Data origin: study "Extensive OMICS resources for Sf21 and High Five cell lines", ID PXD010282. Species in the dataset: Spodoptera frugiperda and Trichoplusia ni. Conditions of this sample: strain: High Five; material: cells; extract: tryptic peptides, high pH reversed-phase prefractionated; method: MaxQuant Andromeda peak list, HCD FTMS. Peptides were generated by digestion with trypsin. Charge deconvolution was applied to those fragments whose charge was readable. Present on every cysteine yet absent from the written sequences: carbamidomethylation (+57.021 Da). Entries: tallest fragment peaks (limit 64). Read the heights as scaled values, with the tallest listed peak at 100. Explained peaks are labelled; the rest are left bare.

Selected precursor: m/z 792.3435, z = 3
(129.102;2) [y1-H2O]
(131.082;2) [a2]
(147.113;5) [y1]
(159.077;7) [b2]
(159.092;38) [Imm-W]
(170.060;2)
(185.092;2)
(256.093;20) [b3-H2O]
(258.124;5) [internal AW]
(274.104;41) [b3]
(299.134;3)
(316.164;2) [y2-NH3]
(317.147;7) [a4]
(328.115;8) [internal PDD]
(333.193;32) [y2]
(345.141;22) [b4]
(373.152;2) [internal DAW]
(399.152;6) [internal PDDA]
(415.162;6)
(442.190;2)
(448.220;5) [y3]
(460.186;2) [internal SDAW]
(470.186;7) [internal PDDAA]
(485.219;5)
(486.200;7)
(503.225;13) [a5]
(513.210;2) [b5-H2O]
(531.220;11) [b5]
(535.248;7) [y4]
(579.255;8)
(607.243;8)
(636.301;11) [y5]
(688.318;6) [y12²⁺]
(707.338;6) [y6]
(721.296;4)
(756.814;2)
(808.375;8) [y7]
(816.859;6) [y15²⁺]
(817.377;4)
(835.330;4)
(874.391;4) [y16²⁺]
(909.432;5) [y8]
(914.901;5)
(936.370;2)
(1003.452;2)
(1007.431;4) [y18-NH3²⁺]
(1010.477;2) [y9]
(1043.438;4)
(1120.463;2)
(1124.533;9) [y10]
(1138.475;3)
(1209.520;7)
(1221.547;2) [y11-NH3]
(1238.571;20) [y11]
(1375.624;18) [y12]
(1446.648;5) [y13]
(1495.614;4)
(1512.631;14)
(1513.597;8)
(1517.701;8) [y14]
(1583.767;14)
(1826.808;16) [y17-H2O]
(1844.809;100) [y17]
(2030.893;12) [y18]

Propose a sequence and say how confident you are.
ASDAWPDDAAHNNTTTATSDWK (99%)